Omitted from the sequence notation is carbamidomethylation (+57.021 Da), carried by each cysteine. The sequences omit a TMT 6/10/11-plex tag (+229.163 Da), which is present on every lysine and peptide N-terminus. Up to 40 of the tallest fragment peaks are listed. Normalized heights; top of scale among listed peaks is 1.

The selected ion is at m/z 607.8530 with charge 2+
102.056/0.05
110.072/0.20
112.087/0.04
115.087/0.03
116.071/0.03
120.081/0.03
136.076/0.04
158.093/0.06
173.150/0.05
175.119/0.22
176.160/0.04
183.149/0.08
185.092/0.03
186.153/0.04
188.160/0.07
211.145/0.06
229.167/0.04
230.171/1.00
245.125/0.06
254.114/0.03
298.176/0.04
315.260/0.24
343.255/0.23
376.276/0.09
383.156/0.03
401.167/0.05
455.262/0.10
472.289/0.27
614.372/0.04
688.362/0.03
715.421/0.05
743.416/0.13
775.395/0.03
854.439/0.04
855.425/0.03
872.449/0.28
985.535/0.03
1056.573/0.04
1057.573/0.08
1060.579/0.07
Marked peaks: immonium E at 102.056, immonium R-NH3 at 112.087, y1-NH3 at 158.093, y1 at 175.119, int PL-CO at 183.149, int PS at 185.092, int PL at 211.145, cleaved tag at 230.171, y2-NH3 at 245.125, int PLS at 298.176, a1 at 315.260, b1 at 343.255, int PSSE at 401.167, y4-NH3 at 455.262, y4 at 472.289, b4 at 614.372, y6 at 688.362, a5 at 715.421, b5 at 743.416, y7 at 775.395, y8-H2O at 854.439, y8-NH3 at 855.425, y8 at 872.449
Shortlist:
- LPSSEPLSR (99%)
PTMs: only the fixed ones | Monoisotopic mass: 1213.6869 Da | Matched intensity: 77% | Cleavages seen: 6 of 8 | From protein: Sarcospan (Sspn, Q62147) | Organism: Mus musculus

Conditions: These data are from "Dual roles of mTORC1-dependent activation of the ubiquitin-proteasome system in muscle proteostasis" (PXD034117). Source organism: Mus musculus. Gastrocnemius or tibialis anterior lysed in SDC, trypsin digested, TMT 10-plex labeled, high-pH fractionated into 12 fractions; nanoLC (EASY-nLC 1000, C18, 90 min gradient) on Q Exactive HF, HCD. The sample: material: skeletal muscle. The protease here was trypsin. The data come from Q Exactive HF.